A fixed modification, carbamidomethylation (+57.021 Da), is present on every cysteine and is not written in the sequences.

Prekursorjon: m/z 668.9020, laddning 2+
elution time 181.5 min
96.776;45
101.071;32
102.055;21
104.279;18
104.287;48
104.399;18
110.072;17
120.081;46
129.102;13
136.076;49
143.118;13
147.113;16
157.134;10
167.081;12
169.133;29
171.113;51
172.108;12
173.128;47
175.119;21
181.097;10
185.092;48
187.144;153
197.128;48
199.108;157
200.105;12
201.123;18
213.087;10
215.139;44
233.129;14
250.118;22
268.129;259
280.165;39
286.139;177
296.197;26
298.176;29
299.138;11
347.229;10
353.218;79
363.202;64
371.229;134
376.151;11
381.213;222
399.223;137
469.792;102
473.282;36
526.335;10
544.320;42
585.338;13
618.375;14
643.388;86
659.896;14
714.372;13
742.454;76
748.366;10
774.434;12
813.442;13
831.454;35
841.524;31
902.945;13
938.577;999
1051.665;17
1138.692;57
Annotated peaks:
  175.119 y1 +R
  473.282 y5
  544.320 y6 +A
  643.388 y7 +V
  742.454 y8 +V
  841.524 y9 +V
  938.577 y10 +P
  469.792 y10 2+
  1051.665 y11 +I
  526.335 y11 2+
  1138.692 y12 +S
  618.375 y13 2+ +P
  199.108 b2 +TP
  286.139 b3 +S
  399.223 b4 +I
  181.097 b2-H2O
  268.129 b3-H2O
  381.213 b4-H2O
  171.113 a2
  371.229 a4
  659.896 precursor-H2O 2+
  167.081 internal PS-H2O
  169.133 internal PV-CO
  173.128 internal SI-CO
  185.092 internal PS
  197.128 internal PV
  200.105 internal AGA
  201.123 internal SI
  280.165 internal PSI-H2O
  296.197 internal PVV
  298.176 internal PSI
Possible identities:
  TPSIPVVVAGALGR (0.99)
Mods: none; Precursor mass error: +1.5 ppm; Intensity explained: 77%; Residues whose order the peaks leave open: G10-G13

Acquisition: The sample: organism: Synechococcus; treatment: cyanophage infection. Proteins were cut into peptides with trypsin. Precursors were fragmented using HCD; instrument: Q Exactive.